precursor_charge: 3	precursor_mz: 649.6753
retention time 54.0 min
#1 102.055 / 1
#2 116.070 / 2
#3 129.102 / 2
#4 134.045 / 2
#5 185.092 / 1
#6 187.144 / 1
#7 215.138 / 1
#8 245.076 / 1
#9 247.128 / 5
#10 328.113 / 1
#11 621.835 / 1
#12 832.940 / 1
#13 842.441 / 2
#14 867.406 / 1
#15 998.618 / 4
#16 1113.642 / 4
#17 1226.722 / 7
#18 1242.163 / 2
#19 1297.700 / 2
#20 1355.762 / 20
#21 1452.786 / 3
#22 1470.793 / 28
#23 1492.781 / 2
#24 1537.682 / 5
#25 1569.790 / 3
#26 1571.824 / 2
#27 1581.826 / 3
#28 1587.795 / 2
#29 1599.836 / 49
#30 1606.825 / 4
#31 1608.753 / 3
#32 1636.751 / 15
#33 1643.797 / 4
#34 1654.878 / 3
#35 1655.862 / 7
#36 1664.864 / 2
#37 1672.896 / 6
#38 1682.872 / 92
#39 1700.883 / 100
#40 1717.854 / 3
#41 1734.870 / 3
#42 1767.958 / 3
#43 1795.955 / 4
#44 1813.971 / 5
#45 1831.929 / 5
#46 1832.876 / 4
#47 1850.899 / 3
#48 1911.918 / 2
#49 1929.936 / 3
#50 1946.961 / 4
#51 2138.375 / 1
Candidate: IRKKMDLIDLEDETID
Certainty: 99%
Formula: C83H143N21O30S
Explained intensity: 77%
Bonds covered: 8 of 15
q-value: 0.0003
Taxon: Bos taurus
Peak labels: 1700.883: b14 | 1682.872: b14-H2O | 1599.836: b13 | 1470.793: b12 | 1355.762: b11 | 1226.722: b10 | 1672.896: a14 | 247.128: y2 | 1813.971: b15 | 1113.642: b9 | 998.618: b8 | 1795.955: b15-H2O | 1452.786: b12-H2O | 1581.826: b13-H2O | 134.045: y1 | 245.076: internal ED | 187.144: internal TI-CO | 102.055: Imm-E | 215.138: internal TI

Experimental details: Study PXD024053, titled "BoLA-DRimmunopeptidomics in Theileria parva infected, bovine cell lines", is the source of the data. The sample was obtained from Bos taurus. Cell lysis, BoLA-I depletion then BoLA-DR immunoaffinity capture (ILA-21), acid elution, RP-HPLC fractionation with odd/even pooling; nanoLC-MS/MS on PepMap C18, HCD top20 on Orbitrap Fusion Lumos or Q Exactive HF-X. The analysis was done without digesting the sample with a protease.